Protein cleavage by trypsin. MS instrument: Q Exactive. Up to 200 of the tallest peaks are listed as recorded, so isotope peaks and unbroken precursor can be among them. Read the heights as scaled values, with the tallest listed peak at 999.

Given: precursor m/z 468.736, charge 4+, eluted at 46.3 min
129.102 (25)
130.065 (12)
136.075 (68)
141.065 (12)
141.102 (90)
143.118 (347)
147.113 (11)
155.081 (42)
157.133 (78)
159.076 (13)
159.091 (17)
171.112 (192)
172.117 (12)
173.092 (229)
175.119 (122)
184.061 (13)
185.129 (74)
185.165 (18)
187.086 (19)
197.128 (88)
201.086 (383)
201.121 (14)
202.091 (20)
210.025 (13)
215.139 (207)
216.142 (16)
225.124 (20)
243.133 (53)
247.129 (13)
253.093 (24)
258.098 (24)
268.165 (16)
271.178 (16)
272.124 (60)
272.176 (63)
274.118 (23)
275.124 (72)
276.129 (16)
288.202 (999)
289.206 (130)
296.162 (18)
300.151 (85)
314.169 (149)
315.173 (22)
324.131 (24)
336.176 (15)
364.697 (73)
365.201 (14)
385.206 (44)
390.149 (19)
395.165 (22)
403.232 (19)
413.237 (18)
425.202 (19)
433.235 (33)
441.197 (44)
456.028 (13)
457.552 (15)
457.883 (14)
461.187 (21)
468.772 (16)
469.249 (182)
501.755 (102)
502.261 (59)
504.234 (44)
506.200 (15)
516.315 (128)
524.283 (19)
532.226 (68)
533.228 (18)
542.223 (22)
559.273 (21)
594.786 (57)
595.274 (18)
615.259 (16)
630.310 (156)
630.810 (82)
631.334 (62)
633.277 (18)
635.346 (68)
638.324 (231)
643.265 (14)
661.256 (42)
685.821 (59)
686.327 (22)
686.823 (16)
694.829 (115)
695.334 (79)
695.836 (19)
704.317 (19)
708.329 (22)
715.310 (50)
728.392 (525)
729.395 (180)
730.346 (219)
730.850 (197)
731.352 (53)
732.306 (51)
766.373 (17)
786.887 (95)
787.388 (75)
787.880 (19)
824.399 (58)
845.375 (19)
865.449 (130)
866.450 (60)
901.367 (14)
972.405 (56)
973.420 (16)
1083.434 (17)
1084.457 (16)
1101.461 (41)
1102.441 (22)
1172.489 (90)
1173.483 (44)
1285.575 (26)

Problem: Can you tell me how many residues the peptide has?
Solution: The peptide has 17 residues.

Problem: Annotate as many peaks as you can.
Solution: 175.12 -> y1; 288.20 -> y2; 403.23 -> y3; 516.32 -> y4; 631.33 -> y5; 728.39 -> y6; 364.70 -> y6++; 865.45 -> y7; 433.24 -> y7++; 501.76 -> y8++; 559.27 -> y9++; 594.79 -> y10++; 630.31 -> y11++; 694.83 -> y12++; 730.35 -> y13++; 786.89 -> y14++; 171.11 -> b2; 300.15 -> b3; 413.24 -> b4; 504.23 -> b10++; 271.18 -> y2-NH3; 685.82 -> y12-H2O++; 143.12 -> a2; 157.13 -> internal LA-CO; 173.09 -> internal AE-CO; 185.13 -> internal LA; 201.09 -> internal AE; 215.14 -> internal EL-CO; 225.12 -> internal EL-H2O; 243.13 -> internal EL; 247.13 -> internal HH-CO; 253.09 -> internal DH; 272.12 -> internal AEA; 275.12 -> internal HH; 314.17 -> internal AEL; 324.13 -> internal ADH; 385.21 -> internal AELA; 390.15 -> internal DHH; 395.17 -> internal AADH; 441.20 -> internal PDID; 461.19 -> internal ADHH; 172.12 -> b2 isotope; 202.09 -> internal AE isotope; 216.14 -> internal EL-CO isotope; 276.13 -> internal HH isotope; 289.21 -> y2 isotope; 315.17 -> internal AEL isotope; 365.20 -> y6++ isotope; 502.26 -> y8++ isotope; 630.81 -> y11++ isotope; 686.33 -> y12-H2O++ isotope; 686.82 -> y12-H2O++ 2nd isotope; 695.33 -> y12++ isotope; 695.84 -> y12++ 2nd isotope; 729.40 -> y6 isotope; 730.85 -> y13++ isotope; 731.35 -> y13++ 2nd isotope; 787.39 -> y14++ isotope; 866.45 -> y7 isotope

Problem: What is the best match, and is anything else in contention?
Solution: {"VAELAEAADHHPDIDIR": "near certain, 99%"}

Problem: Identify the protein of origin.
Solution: Putative pterin-4-alpha-carbinolamine dehydratase (RAM_41320, A0A9R0P5W0), residues 44 to 60.

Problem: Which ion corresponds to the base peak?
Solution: At m/z 288.202 the ion is y2, which denotes the last 2 residues (IR), charge 1+.

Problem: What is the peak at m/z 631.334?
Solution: Peak m/z 631.334 -> y5: the last 5 residues (DIDIR), charge 1+.

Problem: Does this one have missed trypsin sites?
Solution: None were missed.